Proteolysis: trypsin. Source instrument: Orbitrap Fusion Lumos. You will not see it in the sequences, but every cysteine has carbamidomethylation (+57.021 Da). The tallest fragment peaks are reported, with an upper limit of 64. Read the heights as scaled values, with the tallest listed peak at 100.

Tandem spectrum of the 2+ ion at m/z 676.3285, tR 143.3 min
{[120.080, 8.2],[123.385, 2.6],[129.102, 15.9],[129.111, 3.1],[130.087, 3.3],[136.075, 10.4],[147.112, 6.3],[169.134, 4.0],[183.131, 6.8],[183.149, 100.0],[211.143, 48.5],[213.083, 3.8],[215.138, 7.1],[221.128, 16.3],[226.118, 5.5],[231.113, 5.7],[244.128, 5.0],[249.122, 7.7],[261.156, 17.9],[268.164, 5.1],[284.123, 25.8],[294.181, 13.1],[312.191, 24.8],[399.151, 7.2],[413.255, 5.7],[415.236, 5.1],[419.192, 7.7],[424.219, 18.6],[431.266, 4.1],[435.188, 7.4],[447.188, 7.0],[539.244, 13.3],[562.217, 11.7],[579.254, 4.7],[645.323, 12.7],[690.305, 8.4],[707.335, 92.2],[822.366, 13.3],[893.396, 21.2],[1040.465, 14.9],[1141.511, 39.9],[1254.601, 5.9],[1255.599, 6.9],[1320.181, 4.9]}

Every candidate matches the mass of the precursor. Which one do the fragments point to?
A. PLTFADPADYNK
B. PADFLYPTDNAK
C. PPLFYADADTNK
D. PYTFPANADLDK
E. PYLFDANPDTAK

A
Matching b and y ions: 13 for A, 5 for B, 3 for C, 2 for D and 4 for E.

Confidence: high, 99%
Peak identities: 120.080 [Imm-F], 129.102 [y(1)-18], 130.087 [y(1)-17], 136.075 [Imm-Y], 147.112 [y(1)], 183.149 [a(2)], 211.143 [b(2)], 215.138 [internal-LT], 221.128 [internal-TF-28], 231.113 [internal-TF-18], 244.128 [y(2)-17], 249.122 [internal-TF], 261.156 [y(2)], 284.123 [internal-ADP], 294.181 [b(3)-18], 312.191 [b(3)], 399.151 [internal-DPAD], 424.219 [y(3)], 435.188 [internal-TFAD], 447.188 [internal-PADY], 539.244 [y(4)], 645.323 [b(6)], 690.305 [y(6)-17], 707.335 [y(6)], 822.366 [y(7)], 893.396 [y(8)], 1040.465 [y(9)], 1141.511 [y(10)], 1254.601 [y(11)], 1255.599 [y(11) M+1]